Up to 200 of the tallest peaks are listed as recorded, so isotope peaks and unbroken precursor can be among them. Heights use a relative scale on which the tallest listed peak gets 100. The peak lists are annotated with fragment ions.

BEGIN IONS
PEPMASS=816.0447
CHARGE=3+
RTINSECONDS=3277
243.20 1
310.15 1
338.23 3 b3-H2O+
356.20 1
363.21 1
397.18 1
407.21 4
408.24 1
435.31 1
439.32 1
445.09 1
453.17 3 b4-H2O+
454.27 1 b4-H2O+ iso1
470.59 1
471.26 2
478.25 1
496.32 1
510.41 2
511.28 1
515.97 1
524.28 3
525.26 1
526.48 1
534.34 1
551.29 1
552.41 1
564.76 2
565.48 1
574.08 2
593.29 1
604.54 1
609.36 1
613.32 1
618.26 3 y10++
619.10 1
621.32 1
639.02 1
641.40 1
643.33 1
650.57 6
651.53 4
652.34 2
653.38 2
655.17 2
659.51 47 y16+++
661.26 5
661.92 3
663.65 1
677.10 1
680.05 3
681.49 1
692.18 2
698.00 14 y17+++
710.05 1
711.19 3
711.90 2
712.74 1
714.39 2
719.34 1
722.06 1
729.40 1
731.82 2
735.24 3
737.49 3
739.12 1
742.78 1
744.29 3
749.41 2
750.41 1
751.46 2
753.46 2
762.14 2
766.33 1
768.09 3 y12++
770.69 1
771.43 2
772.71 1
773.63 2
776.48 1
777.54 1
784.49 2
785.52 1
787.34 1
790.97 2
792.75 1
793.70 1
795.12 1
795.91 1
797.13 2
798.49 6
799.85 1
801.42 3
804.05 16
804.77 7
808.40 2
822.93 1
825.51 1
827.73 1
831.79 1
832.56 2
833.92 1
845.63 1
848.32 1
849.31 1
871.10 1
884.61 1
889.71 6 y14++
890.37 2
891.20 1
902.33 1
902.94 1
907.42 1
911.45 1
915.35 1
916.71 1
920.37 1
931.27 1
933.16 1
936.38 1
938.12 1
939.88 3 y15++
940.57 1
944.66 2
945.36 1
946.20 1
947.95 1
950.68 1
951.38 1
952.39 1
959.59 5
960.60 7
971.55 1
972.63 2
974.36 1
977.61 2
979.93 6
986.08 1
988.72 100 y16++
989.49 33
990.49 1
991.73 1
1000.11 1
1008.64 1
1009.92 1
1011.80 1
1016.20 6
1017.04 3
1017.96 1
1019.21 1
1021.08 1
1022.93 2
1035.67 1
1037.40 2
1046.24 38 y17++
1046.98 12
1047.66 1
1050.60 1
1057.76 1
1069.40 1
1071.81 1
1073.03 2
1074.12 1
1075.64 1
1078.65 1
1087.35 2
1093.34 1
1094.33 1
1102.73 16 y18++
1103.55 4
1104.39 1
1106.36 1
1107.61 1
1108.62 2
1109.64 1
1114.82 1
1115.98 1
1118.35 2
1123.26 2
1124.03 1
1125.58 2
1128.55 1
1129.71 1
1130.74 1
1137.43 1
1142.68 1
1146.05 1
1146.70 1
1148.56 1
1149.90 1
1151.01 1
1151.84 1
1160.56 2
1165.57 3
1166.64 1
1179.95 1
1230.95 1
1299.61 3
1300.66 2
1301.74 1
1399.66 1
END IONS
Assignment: ELLDPTDQLWC(+57.02)TTC(+57.02)HMAVQK - very strong, 99%
Modified residues: carbamidomethylation on C11 and carbamidomethylation on C14
Chemical formula: C104H164N28O34S3
Calculated monoisotopic mass: 2445.1127 Da
Precursor mass error: -0.2 ppm
Intensity explained: 41%
Bonds covered: 7 of 19
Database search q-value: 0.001
Protein's organism: Trypanosoma brucei
Precursor neutral mass: 2445.112 Da

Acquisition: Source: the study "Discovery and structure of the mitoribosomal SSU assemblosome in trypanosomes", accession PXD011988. Sampled organism(s): Trypanosoma brucei brucei TREU927. Recorded for this sample: strain: TREU927; material: affinity-purified mitoribosomal small subunit assembly intermediate. The digestion used trypsin. The peptides were measured on LTQ Orbitrap Elite. The fragment scans are low resolution (about ±0.5 m/z).